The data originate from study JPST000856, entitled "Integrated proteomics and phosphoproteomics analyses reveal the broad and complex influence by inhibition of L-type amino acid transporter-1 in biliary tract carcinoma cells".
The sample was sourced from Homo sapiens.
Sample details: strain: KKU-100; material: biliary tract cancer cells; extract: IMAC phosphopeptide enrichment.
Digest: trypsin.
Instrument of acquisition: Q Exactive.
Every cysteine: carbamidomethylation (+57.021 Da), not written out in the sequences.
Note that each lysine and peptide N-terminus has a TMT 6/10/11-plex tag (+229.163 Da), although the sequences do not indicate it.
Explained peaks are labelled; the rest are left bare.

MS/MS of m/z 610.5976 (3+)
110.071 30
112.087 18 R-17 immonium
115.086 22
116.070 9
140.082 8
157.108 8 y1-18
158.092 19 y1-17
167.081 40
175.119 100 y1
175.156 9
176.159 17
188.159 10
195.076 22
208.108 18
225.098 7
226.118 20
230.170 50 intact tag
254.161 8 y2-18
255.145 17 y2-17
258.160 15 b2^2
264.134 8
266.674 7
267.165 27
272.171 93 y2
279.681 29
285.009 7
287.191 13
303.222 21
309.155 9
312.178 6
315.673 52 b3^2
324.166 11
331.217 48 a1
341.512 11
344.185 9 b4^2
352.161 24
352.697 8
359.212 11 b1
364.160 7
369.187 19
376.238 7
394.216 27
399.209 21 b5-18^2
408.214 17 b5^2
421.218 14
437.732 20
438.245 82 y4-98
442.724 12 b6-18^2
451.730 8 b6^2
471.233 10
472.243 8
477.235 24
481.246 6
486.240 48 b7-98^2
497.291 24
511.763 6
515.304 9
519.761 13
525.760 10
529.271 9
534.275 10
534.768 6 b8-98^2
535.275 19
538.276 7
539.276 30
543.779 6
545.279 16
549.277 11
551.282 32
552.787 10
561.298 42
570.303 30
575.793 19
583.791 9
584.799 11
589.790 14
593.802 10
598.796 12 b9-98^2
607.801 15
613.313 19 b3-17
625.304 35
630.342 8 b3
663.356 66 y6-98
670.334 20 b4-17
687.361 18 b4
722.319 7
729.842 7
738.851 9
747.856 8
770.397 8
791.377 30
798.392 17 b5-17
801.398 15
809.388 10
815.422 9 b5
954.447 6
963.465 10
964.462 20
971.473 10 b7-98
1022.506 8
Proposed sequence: ERDGQSS[+79.9663]PQPS[+79.9663]PR, very likely, 85%; else ERDGQS[+79.9663]SPQPS[+79.9663]PR, long shot, 10%
Modifications: phosphorylation on S7 and phosphorylation on S11
Calculated mass: 1828.7709 Da
Precursor mass error: +0.0 ppm
Matched intensity: 44%
Cleavages seen: 8 of 12
Protein: F-actin-uncapping protein LRRC16A (CARMIL1, Q5VZK9)
Location: 1309-1321
Species: Homo sapiens
Residues the ladder does not order: S7-S11